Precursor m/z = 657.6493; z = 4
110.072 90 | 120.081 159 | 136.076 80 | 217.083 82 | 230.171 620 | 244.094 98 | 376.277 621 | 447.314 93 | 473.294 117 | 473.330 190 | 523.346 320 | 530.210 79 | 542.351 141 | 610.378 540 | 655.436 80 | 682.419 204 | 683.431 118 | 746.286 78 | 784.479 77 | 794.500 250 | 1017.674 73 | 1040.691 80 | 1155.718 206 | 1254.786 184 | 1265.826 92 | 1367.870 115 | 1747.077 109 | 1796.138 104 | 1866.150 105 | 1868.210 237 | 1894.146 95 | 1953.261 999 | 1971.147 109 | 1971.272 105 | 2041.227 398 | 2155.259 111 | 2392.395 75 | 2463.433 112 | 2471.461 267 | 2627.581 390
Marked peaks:
* 376.277 = y1
* 473.330 = y2
* 1747.077 = b9
* 1894.146 = b10
* 2041.227 = b11
* 2155.259 = b12
* 1866.150 = a10
* 2627.581 = precursor
* 120.081 = imm(F)
* 230.171 = whole tag
Possible peptides:
1. [+229.1629]-IFGK[+229.1629]LK[+229.1629]EENFFNPK[+229.1629], probability 90%
Precursor error: +0.9 ppm | Share of listed intensity explained: 35% | Backbone bonds with an ion: 5 of 13 | Protein: Insulin-like growth factor 2 mRNA-binding protein 2 (IGF2BP2, Q9Y6M1) | Residues: 492-505

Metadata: This one is from Homo sapiens. The sample: strain: iPSC line with NKX2-1 GFP and SFTPC tdTomato reporters; material: iPSC-derived alveolar epithelial type 2 cells; genotype: doxycycline-inducible KRAS G12D in AAVS1; extract: whole proteome; tmt mix: doxycycline vs vehicle. Cleavage enzyme: trypsin. Spectrometer: Q Exactive HF-X. Where isotope peaks gave a fragment's charge, it was converted to its singly charged m/z.